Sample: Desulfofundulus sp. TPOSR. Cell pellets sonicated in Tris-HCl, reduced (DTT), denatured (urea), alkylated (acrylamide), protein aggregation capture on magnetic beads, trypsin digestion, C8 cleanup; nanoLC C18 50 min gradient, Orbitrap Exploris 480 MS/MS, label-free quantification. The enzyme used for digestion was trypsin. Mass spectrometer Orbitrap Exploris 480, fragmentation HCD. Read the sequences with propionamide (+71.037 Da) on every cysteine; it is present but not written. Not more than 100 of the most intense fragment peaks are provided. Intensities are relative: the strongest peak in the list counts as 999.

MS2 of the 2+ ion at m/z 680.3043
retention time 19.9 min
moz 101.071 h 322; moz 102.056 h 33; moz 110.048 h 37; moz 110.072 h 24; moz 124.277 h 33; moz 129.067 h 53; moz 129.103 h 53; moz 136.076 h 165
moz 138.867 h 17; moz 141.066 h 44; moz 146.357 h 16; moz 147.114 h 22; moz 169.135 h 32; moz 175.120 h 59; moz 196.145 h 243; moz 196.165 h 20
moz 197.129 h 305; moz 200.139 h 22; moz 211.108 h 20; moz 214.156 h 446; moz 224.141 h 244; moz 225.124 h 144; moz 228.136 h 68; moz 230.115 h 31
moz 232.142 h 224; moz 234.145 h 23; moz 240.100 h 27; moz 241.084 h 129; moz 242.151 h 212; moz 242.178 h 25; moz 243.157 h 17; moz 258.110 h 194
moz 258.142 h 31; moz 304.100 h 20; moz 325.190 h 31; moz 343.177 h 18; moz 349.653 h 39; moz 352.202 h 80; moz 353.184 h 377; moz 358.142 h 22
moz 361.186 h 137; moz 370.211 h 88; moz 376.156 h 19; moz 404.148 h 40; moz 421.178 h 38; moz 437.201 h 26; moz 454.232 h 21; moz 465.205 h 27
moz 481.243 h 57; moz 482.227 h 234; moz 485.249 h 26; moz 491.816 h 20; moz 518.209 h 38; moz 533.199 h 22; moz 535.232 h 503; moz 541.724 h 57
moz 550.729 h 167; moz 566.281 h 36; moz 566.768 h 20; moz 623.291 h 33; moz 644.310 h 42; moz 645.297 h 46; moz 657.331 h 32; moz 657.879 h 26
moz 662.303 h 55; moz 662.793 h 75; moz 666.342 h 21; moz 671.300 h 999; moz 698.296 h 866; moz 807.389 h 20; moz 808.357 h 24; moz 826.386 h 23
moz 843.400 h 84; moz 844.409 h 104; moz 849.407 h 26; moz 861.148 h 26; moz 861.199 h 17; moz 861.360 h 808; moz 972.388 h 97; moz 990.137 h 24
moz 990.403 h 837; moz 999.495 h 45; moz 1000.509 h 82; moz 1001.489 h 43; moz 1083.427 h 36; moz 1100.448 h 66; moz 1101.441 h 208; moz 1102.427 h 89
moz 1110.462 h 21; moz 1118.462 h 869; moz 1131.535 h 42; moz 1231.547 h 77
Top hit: QLQEYYCEGR, 0.99
Modifications: only the fixed ones
Chemical formula: C58H86N16O20S
Calculated mass: 1358.5925 Da
Matched intensity: 78%
Cleavages seen: 9 of 9
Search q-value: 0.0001
Source protein: Acetolactate synthase (SAMN02745219_01101, A0A1M6E5D1)
Residues: 471-480
Order not shown by the fragments: none
Peak assignments:
prec-H2O++: 671.300
y8: 1118.462
y5: 698.296
y7: 990.403
y6: 861.360
y4: 535.232
a2: 214.156
b3-NH3: 353.184
a1: 101.071
b2-H2O: 224.141
b4-NH3: 482.227
y2: 232.142
b2: 242.151
y8-NH3: 1101.441
internal QE: 258.110
y8-H2O++: 550.729
imm Y: 136.076
b2-NH3: 225.124
y3: 361.186
y7-H2O: 972.388
b3: 370.211
b3-H2O: 352.202
y9: 1231.547
y8-H2O: 1100.448
y1: 175.120
b4-H2O: 481.243
b5-NH3: 645.297
b5-H2O: 644.310
y5++: 349.653
y4-NH3: 518.209
imm E: 102.056
internal QE-CO: 230.115
internal QE-H2O: 240.100
b6-NH3: 808.357
b8-H2O: 1110.462
internal CE: 304.100
y3-H2O: 343.177
b2 13C: 243.157